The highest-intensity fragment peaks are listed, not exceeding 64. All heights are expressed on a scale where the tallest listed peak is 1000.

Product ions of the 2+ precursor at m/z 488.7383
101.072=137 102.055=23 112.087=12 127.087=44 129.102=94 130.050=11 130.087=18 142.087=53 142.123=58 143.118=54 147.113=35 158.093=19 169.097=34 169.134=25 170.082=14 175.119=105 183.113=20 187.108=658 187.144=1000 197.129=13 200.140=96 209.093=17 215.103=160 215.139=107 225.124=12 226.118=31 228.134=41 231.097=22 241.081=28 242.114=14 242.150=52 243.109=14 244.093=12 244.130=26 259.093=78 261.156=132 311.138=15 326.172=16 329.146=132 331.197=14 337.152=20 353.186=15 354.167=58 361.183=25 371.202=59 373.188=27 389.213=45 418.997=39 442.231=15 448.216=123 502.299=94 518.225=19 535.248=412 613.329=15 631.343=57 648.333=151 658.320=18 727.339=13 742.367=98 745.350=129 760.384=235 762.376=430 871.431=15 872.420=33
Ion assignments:
immonium E: 102.06
immonium R-NH3: 112.09
y1-NH3+: 158.09
y1+: 175.12
a2+: 187.11
internal NL-CO: 200.14
b2+: 215.10
internal NL: 228.13
b3-H2O+: 311.14
b3+: 329.15
y3+: 361.18
b4+: 442.23
y4+: 448.22
y5-NH3+: 518.23
y5+: 535.25
y6+: 648.33
y7-NH3+: 745.35
y7+: 762.38
Assignment: DVNLSSGER (confidence 0.99)
Formula: C38H65N13O17; Calculated mass: 975.4621 Da; Precursor mass error: -0.1 ppm; Matched intensity: 46%; Order not fixed by the main ion series: D1-V2, G7-E8

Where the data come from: The origin of the sample is Arabidopsis thaliana. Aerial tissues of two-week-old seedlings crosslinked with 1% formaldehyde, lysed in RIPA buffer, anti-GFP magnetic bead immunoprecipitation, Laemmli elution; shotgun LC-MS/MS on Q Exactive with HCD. Sample conditions: material: aerial tissues of seedlings; time: 2 weeks old; extract: anti-GFP co-immunoprecipitation after formaldehyde crosslinking. For digestion, trypsin was used. These spectra were measured on Q Exactive. Charge deconvolution was applied to those fragments whose charge was readable.